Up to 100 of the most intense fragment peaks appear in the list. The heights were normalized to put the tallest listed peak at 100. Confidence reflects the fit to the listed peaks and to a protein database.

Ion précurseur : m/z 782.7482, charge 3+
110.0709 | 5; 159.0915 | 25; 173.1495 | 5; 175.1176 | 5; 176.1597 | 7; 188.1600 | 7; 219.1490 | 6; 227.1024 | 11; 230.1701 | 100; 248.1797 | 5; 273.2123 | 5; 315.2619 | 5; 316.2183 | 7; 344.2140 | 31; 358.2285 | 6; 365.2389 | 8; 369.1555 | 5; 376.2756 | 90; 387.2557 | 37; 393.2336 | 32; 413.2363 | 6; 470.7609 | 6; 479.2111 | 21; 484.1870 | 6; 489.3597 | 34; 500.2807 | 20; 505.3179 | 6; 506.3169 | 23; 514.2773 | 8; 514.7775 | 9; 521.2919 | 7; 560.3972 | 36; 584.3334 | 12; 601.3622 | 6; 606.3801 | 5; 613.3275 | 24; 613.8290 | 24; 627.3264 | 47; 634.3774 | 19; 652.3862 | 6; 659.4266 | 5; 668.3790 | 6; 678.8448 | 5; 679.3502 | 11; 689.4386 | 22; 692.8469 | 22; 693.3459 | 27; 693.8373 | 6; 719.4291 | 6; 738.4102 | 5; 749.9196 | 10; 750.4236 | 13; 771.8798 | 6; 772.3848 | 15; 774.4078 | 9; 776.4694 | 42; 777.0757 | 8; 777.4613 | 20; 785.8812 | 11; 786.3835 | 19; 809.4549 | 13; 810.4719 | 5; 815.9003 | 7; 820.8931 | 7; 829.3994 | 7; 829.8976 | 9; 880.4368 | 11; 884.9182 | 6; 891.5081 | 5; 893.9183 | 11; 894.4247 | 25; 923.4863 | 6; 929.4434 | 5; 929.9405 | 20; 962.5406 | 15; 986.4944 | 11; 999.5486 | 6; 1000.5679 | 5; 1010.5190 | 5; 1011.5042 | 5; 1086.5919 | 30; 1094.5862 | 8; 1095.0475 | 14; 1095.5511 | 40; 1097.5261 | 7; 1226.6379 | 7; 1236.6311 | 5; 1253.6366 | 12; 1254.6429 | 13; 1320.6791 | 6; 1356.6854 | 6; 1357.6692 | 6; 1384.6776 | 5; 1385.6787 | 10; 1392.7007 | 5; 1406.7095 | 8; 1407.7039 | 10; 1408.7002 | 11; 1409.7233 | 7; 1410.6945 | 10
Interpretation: [+229.1629]-NTRPGANSPEMWSEAIK[+229.1629]
Confidence: 99%
Alternatives: n/a
Mods: a TMT 6/10/11-plex tag on the N-terminus and a TMT 6/10/11-plex tag on K17; Share of listed intensity explained: 52%; Bonds covered: 11 of 16; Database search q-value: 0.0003; Observed mass: 2345.223 Da; Peptide ends: one end was not made by the enzyme
Assigned peaks: 376.2756 -> y1, 489.3597 -> y2, 560.3972 -> y3, 689.4386 -> y4, 776.4694 -> y5, 962.5406 -> y6, 1406.7095 -> y10, 344.2140 -> b1, 601.3622 -> b3, 470.7609 -> b7^2+, 514.2773 -> b8^2+, 1253.6366 -> b10, 627.3264 -> b10^2+, 1384.6776 -> b11, 692.8469 -> b11^2+, 785.8812 -> b12^2+, 829.3994 -> b13^2+, 893.9183 -> b14^2+, 929.4434 -> b15^2+, 815.9003 -> y13-H2O^2+, 584.3334 -> b3-NH3, 738.4102 -> b5-NH3, 809.4549 -> b6-NH3, 923.4863 -> b7-NH3, 1010.5190 -> b8-NH3, 1236.6311 -> b10-NH3, 820.8931 -> b13-NH3^2+, 884.9182 -> b14-H2O^2+, 316.2183 -> a1, 1356.6854 -> a11, 777.0757 -> parent-NH3^3+, 159.0915 -> immonium W, 230.1701 -> tag ion, 514.7775 -> b8^2+ iso1, 693.3459 -> b11^2+ iso1, 786.3835 -> b12^2+ iso1, 829.8976 -> b13^2+ iso1, 1254.6429 -> b10 iso1, 1407.7039 -> y10 iso1, 1408.7002 -> y10 iso2

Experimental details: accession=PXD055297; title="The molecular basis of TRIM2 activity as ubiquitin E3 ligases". The study covers Homo sapiens and Mus musculus. Experimental condition: method: TMT isobaric labelling, high pH reversed-phase fractionation, nanoLC-MS/MS DDA; fraction: fraction 11. Digestion of the proteins employed trypsin. Fragmentation technique: HCD.